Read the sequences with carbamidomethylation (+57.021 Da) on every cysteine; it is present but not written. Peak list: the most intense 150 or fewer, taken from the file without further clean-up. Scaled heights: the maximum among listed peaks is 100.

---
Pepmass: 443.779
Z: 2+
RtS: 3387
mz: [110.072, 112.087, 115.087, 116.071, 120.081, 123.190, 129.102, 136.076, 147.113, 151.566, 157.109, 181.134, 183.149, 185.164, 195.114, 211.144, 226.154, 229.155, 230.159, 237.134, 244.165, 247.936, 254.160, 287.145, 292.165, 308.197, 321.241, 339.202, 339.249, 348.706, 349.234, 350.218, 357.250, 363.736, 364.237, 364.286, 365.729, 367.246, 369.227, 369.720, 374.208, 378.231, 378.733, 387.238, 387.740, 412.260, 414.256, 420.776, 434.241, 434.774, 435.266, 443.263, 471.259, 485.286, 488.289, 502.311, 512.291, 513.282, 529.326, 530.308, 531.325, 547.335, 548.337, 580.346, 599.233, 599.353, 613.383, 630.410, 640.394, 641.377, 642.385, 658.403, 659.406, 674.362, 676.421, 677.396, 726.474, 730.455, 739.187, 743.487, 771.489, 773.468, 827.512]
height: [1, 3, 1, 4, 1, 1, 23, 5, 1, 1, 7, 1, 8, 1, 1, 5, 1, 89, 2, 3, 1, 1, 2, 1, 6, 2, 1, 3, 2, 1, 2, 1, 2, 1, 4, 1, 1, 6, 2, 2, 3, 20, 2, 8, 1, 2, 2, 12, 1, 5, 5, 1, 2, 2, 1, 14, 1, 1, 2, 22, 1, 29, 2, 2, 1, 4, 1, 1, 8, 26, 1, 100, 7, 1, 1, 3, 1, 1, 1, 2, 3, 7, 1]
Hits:
  RPIYKPL - 0.99
Molecular formula: C43H71N11O9 | Calculated monoisotopic mass: 885.5436 Da | Intensity explained: 70% | Cleavage: one end was not made by the enzyme | Order taken from the database: none
Identified fragments:
mz,ion
112.087,imm(R-NH3)
136.076,imm(Y)
211.144,y2-H2O
226.154,internal KP
229.155,y2
230.159,y2 isotope
237.134,b2-NH3
254.160,b2
292.165,internal YK
339.249,a3
349.234,b3-H2O
350.218,b3-NH3
357.250,y3
365.729,y6++
367.246,b3
369.227,b6-H2O++
369.720,b6-NH3++
374.208,internal PIY
378.231,b6++
378.733,b6++ isotope
434.774,prec-H2O++
435.266,prec-NH3++
502.311,a4
513.282,b4-NH3
530.308,b4
599.353,internal PIYKP
630.410,a5
640.394,b5-H2O
641.377,b5-NH3
642.385,b5-NH3 isotope
658.403,b5
659.406,b5 isotope
730.455,y6

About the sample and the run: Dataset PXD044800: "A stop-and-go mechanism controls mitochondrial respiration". Material from Saccharomyces cerevisiae was analysed. Recorded for this sample: material: mitochondria. For digestion, trypsin was used. The peptides were measured on Orbitrap Exploris 480.